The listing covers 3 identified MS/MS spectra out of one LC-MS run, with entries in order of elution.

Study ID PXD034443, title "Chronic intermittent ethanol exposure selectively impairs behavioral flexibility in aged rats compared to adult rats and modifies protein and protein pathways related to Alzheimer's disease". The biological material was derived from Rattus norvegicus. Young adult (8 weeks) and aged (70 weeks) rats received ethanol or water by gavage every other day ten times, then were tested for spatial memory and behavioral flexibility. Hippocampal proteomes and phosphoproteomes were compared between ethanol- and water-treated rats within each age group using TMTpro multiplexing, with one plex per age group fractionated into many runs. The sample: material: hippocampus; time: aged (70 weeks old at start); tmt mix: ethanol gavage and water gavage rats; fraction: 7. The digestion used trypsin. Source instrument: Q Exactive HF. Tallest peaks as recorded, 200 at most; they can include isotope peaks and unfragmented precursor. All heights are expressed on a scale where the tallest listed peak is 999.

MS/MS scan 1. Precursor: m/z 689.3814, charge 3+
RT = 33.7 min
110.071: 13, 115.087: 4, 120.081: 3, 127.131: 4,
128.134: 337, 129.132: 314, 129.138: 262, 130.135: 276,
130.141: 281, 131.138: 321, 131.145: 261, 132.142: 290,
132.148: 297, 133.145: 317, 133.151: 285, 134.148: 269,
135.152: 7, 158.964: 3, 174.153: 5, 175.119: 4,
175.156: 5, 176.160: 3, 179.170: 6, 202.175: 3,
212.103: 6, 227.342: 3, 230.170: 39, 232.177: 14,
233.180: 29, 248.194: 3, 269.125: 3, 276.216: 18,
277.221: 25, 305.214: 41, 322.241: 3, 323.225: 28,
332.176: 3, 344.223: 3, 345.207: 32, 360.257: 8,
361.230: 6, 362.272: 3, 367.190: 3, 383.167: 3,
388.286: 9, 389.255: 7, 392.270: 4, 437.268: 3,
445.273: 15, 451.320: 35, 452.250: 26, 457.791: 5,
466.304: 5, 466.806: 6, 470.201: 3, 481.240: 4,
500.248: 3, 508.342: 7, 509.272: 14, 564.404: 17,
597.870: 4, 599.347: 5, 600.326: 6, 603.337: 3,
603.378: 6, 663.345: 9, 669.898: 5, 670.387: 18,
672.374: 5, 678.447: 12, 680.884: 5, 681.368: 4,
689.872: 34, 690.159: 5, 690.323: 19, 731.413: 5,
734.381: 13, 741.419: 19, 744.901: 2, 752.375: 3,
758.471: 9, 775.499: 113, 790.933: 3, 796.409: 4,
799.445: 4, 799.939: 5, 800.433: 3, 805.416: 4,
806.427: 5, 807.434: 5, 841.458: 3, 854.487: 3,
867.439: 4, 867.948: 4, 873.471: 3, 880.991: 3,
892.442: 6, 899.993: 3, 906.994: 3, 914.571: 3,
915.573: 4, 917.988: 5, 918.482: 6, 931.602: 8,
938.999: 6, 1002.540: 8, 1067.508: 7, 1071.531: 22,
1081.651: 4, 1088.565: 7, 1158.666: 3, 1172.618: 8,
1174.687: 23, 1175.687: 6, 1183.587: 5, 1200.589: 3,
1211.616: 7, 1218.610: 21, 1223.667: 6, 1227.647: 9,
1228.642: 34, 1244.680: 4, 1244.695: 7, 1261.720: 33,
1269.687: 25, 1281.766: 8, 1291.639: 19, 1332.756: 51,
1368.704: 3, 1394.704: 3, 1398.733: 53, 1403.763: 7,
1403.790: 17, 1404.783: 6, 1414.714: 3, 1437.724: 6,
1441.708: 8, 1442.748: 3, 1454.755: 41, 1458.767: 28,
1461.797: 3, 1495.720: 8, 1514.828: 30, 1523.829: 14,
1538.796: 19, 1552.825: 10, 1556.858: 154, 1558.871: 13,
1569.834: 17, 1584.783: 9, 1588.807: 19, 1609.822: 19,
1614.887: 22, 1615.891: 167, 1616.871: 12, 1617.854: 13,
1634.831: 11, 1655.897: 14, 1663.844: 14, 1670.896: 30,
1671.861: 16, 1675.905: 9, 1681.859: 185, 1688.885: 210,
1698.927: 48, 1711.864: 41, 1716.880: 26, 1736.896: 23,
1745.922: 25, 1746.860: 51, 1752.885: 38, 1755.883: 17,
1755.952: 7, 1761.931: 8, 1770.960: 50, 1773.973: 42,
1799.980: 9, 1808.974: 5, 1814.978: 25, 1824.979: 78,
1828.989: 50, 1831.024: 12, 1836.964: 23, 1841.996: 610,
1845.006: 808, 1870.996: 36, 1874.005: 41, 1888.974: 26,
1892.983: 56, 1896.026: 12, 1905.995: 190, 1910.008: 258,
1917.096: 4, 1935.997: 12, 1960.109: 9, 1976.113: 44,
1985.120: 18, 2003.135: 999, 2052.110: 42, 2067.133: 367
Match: [TMTpro]-M[Oxidation]GPGAASGGERPNLK[TMTpro]
Probability correct: 90%
Calculated mass: 2065.1236 Da; Mass error: -0.6 ppm; Explained intensity: 41%; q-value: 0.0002
Matched peaks:
m/z 128.134: tag reporter
m/z 131.138: tag reporter
m/z 133.145: tag reporter
m/z 129.132: tag reporter
m/z 132.148: tag reporter
m/z 132.142: tag reporter
m/z 133.151: tag reporter
m/z 130.141: tag reporter
m/z 130.135: tag reporter
m/z 134.148: tag reporter
m/z 129.138: tag reporter
m/z 131.145: tag reporter
m/z 775.499: y4
m/z 1332.756: y10
m/z 305.214: cleaved tag
m/z 451.320: y1
m/z 1261.720: y9
m/z 452.250: b1
m/z 1174.687: y8
m/z 1614.887: y14
m/z 741.419: b6-CH4SO
m/z 1291.639: b11
m/z 670.387: b5-CH4SO
m/z 1403.790: y11
m/z 564.404: y2
m/z 445.273: b2-CH4SO
m/z 509.272: b2
m/z 734.381: b5
m/z 678.447: y3
m/z 1227.647: b11-CH4SO
m/z 663.345: b4
m/z 758.471: y4-NH3
m/z 931.602: y5
m/z 1244.695: y9-NH3
m/z 135.152: tag reporter
m/z 466.806: y5++ 13C
m/z 1175.687: y8 13C
m/z 1404.783: y11 13C
m/z 599.347: b4-CH4SO
m/z 466.304: y5++
m/z 457.791: y5-NH3++
m/z 805.416: b6
m/z 127.131: tag reporter
m/z 914.571: y5-NH3

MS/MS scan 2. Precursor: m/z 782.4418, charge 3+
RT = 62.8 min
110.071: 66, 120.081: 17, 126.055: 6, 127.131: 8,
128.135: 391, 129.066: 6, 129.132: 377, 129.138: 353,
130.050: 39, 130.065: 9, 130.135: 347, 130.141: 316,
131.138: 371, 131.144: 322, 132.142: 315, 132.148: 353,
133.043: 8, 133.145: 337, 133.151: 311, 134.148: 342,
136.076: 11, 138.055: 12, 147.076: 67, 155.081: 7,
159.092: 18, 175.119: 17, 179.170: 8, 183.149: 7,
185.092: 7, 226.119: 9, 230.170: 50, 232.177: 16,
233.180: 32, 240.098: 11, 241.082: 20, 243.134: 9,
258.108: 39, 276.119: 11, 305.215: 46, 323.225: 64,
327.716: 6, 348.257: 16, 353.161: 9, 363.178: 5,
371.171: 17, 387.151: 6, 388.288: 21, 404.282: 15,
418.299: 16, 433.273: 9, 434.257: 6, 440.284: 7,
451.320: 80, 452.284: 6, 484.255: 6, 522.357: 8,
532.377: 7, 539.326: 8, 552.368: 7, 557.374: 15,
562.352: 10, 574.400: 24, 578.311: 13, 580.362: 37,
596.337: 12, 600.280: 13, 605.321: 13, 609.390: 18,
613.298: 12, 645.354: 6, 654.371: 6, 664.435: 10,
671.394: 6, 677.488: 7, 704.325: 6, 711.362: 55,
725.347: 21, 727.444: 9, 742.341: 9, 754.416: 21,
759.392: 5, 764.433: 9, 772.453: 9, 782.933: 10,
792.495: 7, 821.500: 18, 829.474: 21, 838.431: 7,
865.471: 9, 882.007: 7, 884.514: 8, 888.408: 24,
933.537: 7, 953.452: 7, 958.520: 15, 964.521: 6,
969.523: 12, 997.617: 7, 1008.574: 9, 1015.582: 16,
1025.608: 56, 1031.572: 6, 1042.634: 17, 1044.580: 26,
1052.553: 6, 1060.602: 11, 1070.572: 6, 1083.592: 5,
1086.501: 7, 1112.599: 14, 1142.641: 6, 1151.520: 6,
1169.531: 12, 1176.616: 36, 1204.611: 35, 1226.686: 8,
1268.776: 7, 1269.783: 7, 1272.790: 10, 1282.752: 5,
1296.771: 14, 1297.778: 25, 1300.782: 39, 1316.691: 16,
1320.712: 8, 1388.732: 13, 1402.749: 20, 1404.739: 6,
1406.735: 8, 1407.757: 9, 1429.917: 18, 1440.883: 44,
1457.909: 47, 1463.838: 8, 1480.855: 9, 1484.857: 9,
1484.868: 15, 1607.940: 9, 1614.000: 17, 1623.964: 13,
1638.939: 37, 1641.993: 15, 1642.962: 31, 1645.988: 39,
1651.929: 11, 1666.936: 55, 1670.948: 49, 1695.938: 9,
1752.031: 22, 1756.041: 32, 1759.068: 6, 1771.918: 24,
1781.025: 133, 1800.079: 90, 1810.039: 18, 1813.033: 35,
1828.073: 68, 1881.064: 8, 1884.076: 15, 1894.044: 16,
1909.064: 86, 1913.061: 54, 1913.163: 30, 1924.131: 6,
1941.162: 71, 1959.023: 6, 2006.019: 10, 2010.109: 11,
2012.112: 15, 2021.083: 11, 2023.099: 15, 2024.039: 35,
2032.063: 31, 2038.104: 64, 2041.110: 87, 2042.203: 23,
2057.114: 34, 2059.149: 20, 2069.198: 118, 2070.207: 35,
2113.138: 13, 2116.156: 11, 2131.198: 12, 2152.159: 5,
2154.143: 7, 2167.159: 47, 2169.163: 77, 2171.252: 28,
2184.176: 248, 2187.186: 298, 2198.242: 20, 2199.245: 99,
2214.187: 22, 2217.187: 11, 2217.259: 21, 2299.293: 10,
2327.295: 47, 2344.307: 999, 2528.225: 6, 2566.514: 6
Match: [TMTpro]-LRPPGAEK[TMTpro]PSWLEEQ
Probability correct: 90%
Calculated mass: 2344.3036 Da; Mass error: -0.0 ppm; Explained intensity: 53%; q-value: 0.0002
Matched peaks:
m/z 128.135: tag reporter
m/z 129.132: tag reporter
m/z 131.138: tag reporter
m/z 132.148: tag reporter
m/z 129.138: tag reporter
m/z 130.135: tag reporter
m/z 134.148: tag reporter
m/z 133.145: tag reporter
m/z 131.144: tag reporter
m/z 130.141: tag reporter
m/z 132.142: tag reporter
m/z 133.151: tag reporter
m/z 2199.245: b14
m/z 1800.079: a11
m/z 1941.162: b12
m/z 1828.073: b11
m/z 147.076: y1
m/z 1025.608: b7
m/z 1457.909: b8
m/z 305.215: cleaved tag
m/z 1440.883: b8-NH3
m/z 258.108: y2-H2O
m/z 1913.163: a12
m/z 2171.252: a14
m/z 574.400: b2
m/z 888.408: y7
m/z 1771.918: y13
m/z 159.092: Imm-W
m/z 821.500: b10++
m/z 1429.917: a8
m/z 1614.000: a10
m/z 418.299: b1
m/z 1641.993: b10
m/z 557.374: b2-NH3
m/z 276.119: y2
m/z 1008.574: b7-NH3
m/z 127.131: tag reporter
m/z 1320.712: y8
m/z 997.617: a7
m/z 129.066: y1-H2O
m/z 327.716: b3-NH3++
m/z 964.521: y14++
m/z 704.325: y5
m/z 1924.131: b12-NH3
m/z 387.151: y3-H2O

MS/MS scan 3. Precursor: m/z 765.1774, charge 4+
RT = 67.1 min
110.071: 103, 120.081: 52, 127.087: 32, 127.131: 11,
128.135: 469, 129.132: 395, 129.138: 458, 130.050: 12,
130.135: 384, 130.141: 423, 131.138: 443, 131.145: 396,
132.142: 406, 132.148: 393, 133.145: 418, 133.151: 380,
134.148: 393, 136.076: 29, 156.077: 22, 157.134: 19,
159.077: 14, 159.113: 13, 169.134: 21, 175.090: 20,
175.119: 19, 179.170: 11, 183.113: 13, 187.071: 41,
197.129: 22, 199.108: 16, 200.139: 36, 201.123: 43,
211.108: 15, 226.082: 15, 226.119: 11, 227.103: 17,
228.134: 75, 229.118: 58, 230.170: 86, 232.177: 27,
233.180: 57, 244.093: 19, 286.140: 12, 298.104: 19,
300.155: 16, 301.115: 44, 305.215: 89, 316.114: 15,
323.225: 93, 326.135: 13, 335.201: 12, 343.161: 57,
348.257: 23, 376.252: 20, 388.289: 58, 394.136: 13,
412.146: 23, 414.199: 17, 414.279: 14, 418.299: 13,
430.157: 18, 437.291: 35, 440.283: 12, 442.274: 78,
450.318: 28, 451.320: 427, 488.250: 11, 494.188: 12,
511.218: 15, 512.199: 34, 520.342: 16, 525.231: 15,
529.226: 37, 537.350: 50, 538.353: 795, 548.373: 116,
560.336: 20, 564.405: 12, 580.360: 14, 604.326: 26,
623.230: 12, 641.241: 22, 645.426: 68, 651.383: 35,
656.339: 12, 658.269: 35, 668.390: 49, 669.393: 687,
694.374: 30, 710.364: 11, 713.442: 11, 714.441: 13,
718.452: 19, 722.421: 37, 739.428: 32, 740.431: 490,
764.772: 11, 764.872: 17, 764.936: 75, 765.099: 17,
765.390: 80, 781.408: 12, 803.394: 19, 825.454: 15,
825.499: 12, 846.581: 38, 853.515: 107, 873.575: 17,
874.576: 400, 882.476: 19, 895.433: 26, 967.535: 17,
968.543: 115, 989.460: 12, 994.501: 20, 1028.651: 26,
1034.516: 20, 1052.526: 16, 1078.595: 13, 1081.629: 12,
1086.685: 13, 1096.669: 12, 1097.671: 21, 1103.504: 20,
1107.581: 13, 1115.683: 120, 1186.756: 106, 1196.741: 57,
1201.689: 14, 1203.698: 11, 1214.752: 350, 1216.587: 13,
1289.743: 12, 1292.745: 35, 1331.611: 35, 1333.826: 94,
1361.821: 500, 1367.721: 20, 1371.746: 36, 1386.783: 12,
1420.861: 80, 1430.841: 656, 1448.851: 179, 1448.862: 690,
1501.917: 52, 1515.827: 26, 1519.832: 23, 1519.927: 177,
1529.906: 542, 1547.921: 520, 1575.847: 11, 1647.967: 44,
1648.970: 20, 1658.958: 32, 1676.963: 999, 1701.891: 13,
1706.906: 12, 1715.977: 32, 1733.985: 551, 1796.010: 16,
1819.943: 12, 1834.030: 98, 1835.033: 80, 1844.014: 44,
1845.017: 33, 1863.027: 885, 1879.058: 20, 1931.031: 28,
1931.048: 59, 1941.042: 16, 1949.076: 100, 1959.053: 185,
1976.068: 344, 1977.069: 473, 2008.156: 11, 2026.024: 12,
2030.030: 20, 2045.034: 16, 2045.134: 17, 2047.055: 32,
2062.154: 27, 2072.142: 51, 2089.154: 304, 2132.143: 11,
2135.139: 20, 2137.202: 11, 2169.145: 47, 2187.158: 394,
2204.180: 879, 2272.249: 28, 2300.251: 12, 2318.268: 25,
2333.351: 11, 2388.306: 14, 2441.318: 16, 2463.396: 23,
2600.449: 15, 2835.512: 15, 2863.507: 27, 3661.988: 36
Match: [TMTpro]-HK[TMTpro]PGSVFSVEGENLDLAMSK[TMTpro]
Probability correct: 99%
Calculated mass: 3056.6786 Da; Mass error: +0.6 ppm; Explained intensity: 76%; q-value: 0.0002
Matched peaks:
m/z 1676.963: b10
m/z 1863.027: b12
m/z 538.353: y2
m/z 669.393: y3
m/z 1430.841: b8-H2O
m/z 1733.985: b11
m/z 1529.906: b9-H2O
m/z 1547.921: b9
m/z 1361.821: b7
m/z 740.431: y4
m/z 1977.069: b13
m/z 128.135: tag reporter
m/z 129.138: tag reporter
m/z 131.138: tag reporter
m/z 451.320: y1
m/z 130.141: tag reporter
m/z 133.145: tag reporter
m/z 132.142: tag reporter
m/z 874.576: b2
m/z 131.145: tag reporter
m/z 129.132: tag reporter
m/z 2187.158: b15-H2O
m/z 132.148: tag reporter
m/z 134.148: tag reporter
m/z 130.135: tag reporter
m/z 133.151: tag reporter
m/z 1214.752: b6
m/z 1959.053: b13-H2O
m/z 1448.851: b8
m/z 1519.927: a9
m/z 1115.683: b5
m/z 968.543: y6
m/z 853.515: y5
m/z 1186.756: a6
m/z 110.071: Imm-H
m/z 1949.076: a13
m/z 1333.826: a7
m/z 305.215: cleaved tag
m/z 1835.033: a12
m/z 1420.861: a8
m/z 442.274: b1
m/z 228.134: int. NL
m/z 229.118: int. VE
m/z 1196.741: b6-H2O
m/z 343.161: int. NLD
m/z 120.081: Imm-F
m/z 2072.142: b14-H2O
m/z 301.115: int. GEN
m/z 201.123: int. VE-CO
m/z 187.071: int. EG
m/z 846.581: a2
m/z 722.421: y4-H2O
m/z 200.139: int. NL-CO
m/z 651.383: y3-H2O
m/z 1715.977: b11-H2O
m/z 1658.958: b10-H2O
m/z 1028.651: b4
m/z 2318.268: b16
m/z 1097.671: b5-H2O
m/z 1648.970: a10
m/z 2030.030: y16
m/z 298.104: int. EGE-H2O
m/z 244.093: int. EN
m/z 430.157: int. EGEN
m/z 414.199: int. GENL
m/z 300.155: int. DLA
m/z 520.342: y2-H2O
m/z 211.108: int. VE-H2O
m/z 226.082: int. EN-H2O
m/z 316.114: int. EGE
m/z 414.279: a1
m/z 159.077: int. EG-CO
m/z 286.140: int. VEG
m/z 335.201: y3++
m/z 1081.629: y7
m/z 2300.251: b16-H2O
m/z 127.131: tag reporter
m/z 488.250: int. PGSVF